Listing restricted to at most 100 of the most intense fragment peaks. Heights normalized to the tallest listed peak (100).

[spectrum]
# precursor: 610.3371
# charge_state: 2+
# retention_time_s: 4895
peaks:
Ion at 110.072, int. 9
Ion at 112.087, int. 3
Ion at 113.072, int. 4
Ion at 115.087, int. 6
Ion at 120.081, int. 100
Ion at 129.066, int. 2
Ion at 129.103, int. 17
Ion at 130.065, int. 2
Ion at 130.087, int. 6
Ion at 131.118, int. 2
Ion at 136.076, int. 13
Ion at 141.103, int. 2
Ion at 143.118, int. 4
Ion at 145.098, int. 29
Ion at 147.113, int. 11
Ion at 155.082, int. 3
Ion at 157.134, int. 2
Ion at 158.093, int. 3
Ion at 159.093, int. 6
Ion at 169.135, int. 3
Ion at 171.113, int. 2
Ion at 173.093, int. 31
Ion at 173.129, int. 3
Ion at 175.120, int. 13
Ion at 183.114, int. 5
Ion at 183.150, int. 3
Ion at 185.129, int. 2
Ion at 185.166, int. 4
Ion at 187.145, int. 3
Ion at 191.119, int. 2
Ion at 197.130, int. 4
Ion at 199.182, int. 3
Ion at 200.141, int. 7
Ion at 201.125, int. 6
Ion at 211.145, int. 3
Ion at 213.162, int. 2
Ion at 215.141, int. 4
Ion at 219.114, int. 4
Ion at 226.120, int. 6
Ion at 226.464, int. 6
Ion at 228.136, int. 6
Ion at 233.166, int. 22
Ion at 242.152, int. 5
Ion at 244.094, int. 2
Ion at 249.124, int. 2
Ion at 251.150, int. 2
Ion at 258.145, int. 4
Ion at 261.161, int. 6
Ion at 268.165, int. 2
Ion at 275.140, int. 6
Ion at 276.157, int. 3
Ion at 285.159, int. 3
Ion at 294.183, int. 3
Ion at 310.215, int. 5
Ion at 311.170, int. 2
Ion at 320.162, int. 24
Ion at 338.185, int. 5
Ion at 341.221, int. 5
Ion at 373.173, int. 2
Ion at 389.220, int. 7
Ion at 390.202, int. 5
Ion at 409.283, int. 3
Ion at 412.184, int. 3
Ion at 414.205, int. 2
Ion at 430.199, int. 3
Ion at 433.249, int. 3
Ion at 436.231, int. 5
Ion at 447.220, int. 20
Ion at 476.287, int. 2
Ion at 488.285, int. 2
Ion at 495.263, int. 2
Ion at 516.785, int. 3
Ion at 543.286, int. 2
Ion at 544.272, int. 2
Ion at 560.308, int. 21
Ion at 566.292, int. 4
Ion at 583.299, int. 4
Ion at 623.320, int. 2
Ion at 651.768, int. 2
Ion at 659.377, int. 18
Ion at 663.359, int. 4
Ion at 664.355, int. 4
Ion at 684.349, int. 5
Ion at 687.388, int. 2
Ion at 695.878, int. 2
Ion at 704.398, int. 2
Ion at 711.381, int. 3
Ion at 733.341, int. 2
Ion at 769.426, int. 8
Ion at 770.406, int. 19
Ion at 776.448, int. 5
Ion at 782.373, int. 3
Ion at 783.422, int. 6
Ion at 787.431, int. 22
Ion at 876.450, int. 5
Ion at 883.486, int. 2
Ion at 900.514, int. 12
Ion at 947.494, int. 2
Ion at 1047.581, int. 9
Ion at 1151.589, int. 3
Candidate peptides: {"TAFIQVLGNEK": "99%"}
Calculated monoisotopic mass: 1218.6608 Da
Precursor error: -1.0 ppm
Intensity explained: 67%
Cleavages seen: 9 of 10
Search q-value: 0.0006
Precursor neutral mass: 1218.660 Da
Assigned peaks: 120.081 is imm. F, 129.103 is y1-H2O, 130.087 is y1-NH3, 143.118 is internal-LG-CO, 145.098 is a2, 147.113 is y1, 155.082 is b2-H2O, 171.113 is internal-LG, 173.093 is b2, 185.166 is internal-VL-CO, 191.119 is internal-AF-CO, 200.141 is internal-QV-CO, 213.162 is internal-VL, 219.114 is internal-AF, 228.136 is internal-QV, 233.166 is internal-FI-CO, 242.152 is internal-IQ, 244.094 is internal-NE, 258.145 is y2-H2O, 261.161 is internal-FI, 276.157 is y2, 285.159 is internal-LGN, 320.162 is b3, 341.221 is internal-IQV, 373.173 is y3-NH3, 389.220 is internal-FIQ, 390.202 is y3, 430.199 is y4-NH3, 433.249 is b4, 447.220 is y4, 488.285 is internal-FIQV, 543.286 is b5-H2O, 544.272 is b5-NH3, 560.308 is y5, 659.377 is y6, 769.426 is y7-H2O, 770.406 is y7-NH3, 787.431 is y7, 883.486 is y8-NH3, 900.514 is y8, 1047.581 is y9

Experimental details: Enzymatic digestion was performed using trypsin. Fragment ions were generated by HCD.